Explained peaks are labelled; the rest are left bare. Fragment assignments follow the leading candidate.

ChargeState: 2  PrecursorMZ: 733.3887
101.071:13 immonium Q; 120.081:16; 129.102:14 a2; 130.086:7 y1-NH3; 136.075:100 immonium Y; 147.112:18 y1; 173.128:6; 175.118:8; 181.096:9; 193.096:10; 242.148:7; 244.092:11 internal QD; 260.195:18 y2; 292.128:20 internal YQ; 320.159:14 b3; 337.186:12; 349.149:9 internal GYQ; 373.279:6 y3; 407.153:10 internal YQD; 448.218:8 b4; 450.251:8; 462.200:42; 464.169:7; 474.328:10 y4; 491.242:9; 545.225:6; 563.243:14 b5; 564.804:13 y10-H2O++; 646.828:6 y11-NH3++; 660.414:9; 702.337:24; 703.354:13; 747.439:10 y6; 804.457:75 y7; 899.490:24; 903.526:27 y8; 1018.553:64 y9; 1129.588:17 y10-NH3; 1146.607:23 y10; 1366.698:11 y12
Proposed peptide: VGYQDVGSWTLLK
Probability correct: 0.99
Modifications: none; Elemental formula: C68H104N16O20; Mass error: +1.1 ppm; Bonds covered: 10 of 12; Residues whose order the peaks leave open: G2-Y3, S8-W9

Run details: Digestion of the proteins employed trypsin. Tandem mass spectra were obtained on Q Exactive by means of HCD fragmentation.